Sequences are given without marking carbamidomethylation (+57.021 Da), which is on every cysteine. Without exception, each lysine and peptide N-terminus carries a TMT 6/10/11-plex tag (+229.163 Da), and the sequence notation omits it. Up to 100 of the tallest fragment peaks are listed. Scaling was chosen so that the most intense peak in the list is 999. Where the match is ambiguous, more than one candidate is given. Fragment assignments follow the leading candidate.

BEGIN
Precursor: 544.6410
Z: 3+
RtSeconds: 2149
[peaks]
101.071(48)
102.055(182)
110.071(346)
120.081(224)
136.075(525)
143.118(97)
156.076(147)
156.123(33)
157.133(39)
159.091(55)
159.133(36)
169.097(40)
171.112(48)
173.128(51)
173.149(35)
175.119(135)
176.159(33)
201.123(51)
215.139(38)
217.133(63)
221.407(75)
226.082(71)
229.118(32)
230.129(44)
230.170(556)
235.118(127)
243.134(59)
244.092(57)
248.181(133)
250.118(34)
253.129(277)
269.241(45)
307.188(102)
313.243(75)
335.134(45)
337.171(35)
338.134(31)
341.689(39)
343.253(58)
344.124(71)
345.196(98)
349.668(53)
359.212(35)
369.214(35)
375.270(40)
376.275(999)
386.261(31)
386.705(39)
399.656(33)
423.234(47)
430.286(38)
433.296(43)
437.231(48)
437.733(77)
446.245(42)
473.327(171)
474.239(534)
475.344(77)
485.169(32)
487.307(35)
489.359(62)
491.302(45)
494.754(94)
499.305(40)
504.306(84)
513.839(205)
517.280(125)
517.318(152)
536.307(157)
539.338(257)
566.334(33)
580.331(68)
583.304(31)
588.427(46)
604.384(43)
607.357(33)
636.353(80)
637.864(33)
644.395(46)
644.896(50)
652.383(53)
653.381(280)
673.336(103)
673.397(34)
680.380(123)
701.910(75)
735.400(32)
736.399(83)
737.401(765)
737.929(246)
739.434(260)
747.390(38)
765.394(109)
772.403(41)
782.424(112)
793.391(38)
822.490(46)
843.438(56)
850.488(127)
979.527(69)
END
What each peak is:
* 102.055 = E immonium
* 136.075 = Y immonium
* 230.170 = tag ion
* 338.134 = internal SSY
* 343.253 = b1
* 376.275 = y1
* 430.286 = b2
* 499.305 = b3-H2O
* 517.318 = b3
* 539.338 = y2
* 636.353 = y3-NH3
* 652.383 = a4
* 653.381 = y3
* 680.380 = b4
* 737.401 = b5
* 765.394 = y4-NH3
* 782.424 = y4
* 822.490 = a6
* 850.488 = b6
* 979.527 = b7
ID: LSSYGIENYK (0.99)
PTMs: only the fixed ones
Calculated monoisotopic mass: 1630.8972 Da
Precursor error: +2.4 ppm
Explained intensity: 42%
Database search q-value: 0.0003
Observed mass: 1630.901 Da
Residues whose order the peaks leave open: none

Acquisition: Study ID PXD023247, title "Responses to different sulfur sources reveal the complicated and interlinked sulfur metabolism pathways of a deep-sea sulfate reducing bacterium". The biological source of the sample is Oceanidesulfovibrio marinus. Experimental condition: run type: fraction series; strain: CS1; material: cells. The proteins underwent trypsin digestion. Fragmentation: HCD; instrument: Q Exactive Plus.